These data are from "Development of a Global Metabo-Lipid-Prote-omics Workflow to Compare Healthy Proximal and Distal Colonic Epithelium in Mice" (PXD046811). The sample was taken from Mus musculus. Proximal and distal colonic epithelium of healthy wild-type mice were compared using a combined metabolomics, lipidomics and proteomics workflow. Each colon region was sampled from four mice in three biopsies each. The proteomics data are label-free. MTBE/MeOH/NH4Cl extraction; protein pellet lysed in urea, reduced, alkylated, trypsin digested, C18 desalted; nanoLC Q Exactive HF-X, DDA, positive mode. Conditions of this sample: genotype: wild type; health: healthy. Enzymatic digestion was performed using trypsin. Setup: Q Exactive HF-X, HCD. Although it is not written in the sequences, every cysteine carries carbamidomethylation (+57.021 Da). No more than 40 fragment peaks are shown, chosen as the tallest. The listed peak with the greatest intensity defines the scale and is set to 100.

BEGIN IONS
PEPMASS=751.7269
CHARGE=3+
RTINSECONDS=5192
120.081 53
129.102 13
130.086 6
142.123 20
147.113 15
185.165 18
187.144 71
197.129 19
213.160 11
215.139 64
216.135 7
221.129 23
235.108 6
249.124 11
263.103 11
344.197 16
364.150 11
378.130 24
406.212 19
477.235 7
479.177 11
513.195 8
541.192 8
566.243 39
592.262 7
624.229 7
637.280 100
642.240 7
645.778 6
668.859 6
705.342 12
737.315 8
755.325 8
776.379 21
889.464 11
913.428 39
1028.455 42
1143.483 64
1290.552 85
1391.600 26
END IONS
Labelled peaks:
129.102  y1-H2O+
130.086  y1-NH3+
147.113  y1+
185.165  a2+
213.160  b2+
705.342  y7+
776.379  y8+
889.464  y9+
Best hit: VLEELHKAEDSLLAADETAAK
Reliability: 90%
Other contenders: -
PTMs: none | Chemical formula: C97H161N25O36 | Calculated monoisotopic mass: 2252.1536 Da | Share of listed intensity explained: 11% | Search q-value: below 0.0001 | From protein: Tropomyosin 1, alpha (Tpm1, F8WID5) | Location: 60-80 | Species: Mus musculus | Neutral mass: 2252.159 Da | Order not shown by the fragments: V1-L2, E3-L12, A15-A20